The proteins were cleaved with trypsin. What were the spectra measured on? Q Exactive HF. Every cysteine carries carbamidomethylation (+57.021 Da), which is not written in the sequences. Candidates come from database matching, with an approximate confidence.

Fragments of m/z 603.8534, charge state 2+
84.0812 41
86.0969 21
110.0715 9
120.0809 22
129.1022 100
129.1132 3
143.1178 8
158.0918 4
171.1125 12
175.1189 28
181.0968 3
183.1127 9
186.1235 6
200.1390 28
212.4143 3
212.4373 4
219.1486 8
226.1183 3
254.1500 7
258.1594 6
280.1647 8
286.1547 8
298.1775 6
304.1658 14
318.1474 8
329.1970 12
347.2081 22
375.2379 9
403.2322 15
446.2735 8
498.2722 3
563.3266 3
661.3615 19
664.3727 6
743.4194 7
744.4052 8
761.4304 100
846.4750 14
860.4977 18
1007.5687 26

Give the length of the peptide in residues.
The peptide is 11 residues long.

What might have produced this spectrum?
AKFVPTVFAAR (99%)

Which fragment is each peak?
y7: 761.4304
imm(K-NH3): 84.0812
y1: 175.1189
b2: 200.1390
y9: 1007.5687
b3: 347.2081
imm(F): 120.0809
y8: 860.4977
b3-H2O: 329.1970
b2-NH3: 183.1127
int. KFV: 375.2379
y7-NH3: 744.4052
b4: 446.2735
int. VPT-H2O: 280.1647
y7-H2O: 743.4194
y6: 664.3727
int. VPT: 298.1775
y1-NH3: 158.0918
y5: 563.3266
imm(R): 129.1132

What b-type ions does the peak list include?
b2, b3 and b4.

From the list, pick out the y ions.
y1, y5, y6, y7, y8 and y9.